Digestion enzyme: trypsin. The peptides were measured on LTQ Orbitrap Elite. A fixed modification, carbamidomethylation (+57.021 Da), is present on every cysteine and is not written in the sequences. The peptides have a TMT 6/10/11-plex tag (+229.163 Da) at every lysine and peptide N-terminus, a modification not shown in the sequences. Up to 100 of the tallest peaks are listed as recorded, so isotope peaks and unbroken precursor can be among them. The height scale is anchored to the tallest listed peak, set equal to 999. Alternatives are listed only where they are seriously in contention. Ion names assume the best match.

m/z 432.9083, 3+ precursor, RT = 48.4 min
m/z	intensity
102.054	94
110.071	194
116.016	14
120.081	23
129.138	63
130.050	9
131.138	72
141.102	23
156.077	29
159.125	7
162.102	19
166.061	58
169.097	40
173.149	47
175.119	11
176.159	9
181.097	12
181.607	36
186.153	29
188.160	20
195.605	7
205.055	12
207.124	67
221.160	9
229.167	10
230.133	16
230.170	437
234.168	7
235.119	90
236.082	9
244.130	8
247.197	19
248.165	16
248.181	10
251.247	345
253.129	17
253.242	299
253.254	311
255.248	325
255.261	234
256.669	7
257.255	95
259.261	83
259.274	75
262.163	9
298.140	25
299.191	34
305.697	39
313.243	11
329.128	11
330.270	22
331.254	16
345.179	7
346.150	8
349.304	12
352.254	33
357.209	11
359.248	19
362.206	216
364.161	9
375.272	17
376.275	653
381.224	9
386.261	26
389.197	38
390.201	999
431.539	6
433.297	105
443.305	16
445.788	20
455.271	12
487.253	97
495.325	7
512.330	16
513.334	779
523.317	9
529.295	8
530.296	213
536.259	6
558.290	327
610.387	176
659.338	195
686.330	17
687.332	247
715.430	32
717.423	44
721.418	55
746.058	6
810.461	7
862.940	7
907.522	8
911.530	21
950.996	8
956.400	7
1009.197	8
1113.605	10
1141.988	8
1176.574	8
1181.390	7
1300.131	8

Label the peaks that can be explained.
376.275 y_1+ +K; 513.334 y_2+ +H; 610.387 y_3+ +P; 305.697 y_3++; 810.461 y_5+ +AE; 907.522 y_6+ +P; 390.201 b_1+ +C; 487.253 b_2+ +P; 558.290 b_3+ +A; 687.332 b_4+ +E; 359.248 y_1-NH3+; 495.325 y_2-H2O+; 721.418 y_4-H2O+; 362.206 a_1+; 530.296 a_3+; 659.338 a_4+; 141.102 internal PA-CO; 169.097 internal PA; 207.124 internal PH-CO; 235.119 internal PH; 298.140 internal PAE; 346.150 internal EPH-H2O; 364.161 internal EPH; 102.054 immonium E; 110.071 immonium H; 230.170 whole tag; 129.138 reporter ion; 131.138 reporter ion

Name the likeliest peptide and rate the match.
CPAEPHK
How sure: 0.99
Competing matches: none

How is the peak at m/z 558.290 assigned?
m/z 558.290 is identified as b_3+, representing the first 3 residues (CPA), charge 1+.

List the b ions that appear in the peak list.
b1, b2, b3 and b4.

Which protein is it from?
Uncharacterized protein (AM593_03097, A0A3L5TUH1), residues 241 to 247.

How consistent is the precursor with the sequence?
-2.4 ppm, based on a calculated m/z of 432.9093.